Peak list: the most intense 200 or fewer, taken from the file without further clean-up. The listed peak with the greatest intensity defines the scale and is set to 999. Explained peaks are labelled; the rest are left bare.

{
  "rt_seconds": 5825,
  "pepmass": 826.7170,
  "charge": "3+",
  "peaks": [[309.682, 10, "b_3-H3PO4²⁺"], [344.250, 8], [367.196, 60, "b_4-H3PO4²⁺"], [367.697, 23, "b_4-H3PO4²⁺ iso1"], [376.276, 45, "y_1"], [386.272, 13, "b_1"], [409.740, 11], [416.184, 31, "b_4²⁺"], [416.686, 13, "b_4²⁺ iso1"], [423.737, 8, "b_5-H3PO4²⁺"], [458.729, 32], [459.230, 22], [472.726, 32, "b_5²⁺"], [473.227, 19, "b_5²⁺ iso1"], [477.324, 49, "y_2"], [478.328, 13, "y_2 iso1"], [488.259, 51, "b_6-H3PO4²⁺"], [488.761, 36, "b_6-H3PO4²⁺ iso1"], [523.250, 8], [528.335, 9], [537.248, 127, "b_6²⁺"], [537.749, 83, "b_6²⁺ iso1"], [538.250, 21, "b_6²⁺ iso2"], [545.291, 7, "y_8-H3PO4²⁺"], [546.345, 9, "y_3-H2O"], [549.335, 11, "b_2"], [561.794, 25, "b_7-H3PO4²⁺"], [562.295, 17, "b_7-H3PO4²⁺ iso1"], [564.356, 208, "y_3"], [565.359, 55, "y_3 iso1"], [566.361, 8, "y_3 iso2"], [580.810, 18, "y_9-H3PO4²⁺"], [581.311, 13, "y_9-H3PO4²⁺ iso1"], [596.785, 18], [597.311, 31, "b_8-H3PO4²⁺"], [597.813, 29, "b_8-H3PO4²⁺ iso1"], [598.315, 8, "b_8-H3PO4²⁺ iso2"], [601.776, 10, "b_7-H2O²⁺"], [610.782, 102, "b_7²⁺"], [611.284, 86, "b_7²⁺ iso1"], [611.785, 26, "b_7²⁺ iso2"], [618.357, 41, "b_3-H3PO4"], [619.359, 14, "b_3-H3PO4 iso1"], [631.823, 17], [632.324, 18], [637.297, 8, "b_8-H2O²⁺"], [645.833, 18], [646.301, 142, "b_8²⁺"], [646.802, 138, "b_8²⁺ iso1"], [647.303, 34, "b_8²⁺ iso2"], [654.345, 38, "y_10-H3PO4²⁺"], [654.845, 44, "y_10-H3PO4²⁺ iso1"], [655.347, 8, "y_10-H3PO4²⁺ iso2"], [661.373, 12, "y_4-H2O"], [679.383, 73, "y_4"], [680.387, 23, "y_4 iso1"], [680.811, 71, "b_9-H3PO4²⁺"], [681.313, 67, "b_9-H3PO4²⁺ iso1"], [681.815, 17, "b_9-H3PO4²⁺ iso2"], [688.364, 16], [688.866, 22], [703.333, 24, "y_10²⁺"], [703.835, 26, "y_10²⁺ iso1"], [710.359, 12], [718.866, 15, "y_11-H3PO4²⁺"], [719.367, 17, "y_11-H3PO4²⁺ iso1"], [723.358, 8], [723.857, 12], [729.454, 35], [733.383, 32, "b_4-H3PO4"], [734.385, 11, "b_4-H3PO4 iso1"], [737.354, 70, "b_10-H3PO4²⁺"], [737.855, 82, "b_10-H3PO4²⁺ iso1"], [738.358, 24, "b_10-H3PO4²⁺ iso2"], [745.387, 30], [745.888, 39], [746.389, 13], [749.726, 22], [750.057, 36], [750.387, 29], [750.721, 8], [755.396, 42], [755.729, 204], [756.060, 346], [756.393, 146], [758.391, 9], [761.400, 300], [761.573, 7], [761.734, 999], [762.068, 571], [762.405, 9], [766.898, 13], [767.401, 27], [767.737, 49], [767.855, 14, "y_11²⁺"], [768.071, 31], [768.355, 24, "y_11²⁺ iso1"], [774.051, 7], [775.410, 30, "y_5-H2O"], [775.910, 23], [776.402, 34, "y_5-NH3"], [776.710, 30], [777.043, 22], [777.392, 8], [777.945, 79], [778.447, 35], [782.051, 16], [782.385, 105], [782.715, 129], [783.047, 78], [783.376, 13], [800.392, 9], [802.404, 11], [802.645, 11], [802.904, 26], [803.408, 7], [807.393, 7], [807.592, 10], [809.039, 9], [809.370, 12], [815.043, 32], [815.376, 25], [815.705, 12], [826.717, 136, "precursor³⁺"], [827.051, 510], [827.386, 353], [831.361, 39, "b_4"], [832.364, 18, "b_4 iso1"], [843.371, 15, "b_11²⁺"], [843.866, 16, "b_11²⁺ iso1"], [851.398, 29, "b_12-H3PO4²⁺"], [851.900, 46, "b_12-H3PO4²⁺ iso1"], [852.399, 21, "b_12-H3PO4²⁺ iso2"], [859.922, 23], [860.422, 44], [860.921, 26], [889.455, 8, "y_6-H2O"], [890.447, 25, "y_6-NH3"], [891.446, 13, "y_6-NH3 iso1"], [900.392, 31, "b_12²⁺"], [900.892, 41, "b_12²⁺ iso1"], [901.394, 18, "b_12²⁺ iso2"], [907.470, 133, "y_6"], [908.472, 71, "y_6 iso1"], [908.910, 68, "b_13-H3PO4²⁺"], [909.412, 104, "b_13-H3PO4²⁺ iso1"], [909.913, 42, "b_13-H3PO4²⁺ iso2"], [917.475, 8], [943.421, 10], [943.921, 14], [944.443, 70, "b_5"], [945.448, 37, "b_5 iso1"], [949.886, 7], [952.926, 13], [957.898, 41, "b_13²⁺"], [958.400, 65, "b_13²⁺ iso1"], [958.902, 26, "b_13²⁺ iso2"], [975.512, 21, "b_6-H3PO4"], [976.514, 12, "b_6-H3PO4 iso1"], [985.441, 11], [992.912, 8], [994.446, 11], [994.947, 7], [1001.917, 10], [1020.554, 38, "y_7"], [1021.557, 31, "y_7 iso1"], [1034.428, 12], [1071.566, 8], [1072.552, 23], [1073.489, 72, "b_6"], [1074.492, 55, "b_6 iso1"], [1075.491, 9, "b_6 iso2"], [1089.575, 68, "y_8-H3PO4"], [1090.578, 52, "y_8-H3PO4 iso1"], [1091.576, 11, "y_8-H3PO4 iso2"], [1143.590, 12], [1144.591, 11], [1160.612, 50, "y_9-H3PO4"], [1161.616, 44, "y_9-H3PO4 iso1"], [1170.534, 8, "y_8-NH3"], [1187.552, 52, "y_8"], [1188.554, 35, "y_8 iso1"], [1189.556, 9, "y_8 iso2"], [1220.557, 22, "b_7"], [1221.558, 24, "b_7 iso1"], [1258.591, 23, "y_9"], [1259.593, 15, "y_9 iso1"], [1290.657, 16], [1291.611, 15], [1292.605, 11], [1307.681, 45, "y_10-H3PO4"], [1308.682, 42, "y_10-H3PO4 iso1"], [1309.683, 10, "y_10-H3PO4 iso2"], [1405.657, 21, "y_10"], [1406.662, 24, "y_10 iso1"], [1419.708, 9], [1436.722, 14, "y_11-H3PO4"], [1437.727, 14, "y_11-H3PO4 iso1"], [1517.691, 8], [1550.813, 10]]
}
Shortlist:
* (+229.16)-RYS(+79.97)DIEFAS(+79.97)LNNDSTK(+229.16) (prob. 0.99)
PTMs: a TMT 6/10/11-plex tag on the N-terminus, phosphorylation on S3, phosphorylation on S9 and a TMT 6/10/11-plex tag on K16
Elemental formula: C95[13C]8H164N24[15N]2O40P2
Monoisotopic mass: 2477.1282 Da
Protein match: Mannose-6-phosphate isomerase, putative (PF3D7_0801800, Q8IAL6)
Protein's organism: Plasmodium falciparum

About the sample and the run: The biological source of the sample is Plasmodium falciparum 3D7. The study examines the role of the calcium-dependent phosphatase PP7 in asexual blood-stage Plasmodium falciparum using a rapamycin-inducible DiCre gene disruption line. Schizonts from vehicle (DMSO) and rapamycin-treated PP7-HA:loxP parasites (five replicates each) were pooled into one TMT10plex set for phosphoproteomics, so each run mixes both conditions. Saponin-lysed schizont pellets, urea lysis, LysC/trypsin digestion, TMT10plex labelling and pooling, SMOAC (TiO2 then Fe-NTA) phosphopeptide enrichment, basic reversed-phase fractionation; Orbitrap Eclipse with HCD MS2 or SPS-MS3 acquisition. Sample details: strain: 3D7 DiCre PP7-HA:loxP; material: schizonts (saponin-lysed parasite pellet); medium: RPMI 1640 with Albumax II in human erythrocytes; extract: SMOAC phosphopeptide enrichment, basic reversed-phase fractionation; tmt channels: vehicle (DMSO) vs rapamycin-induced PP7 disruption, 5 each; fraction: fraction 4. Proteins were proteolysed with trypsin. Acquired on Orbitrap Eclipse with CID.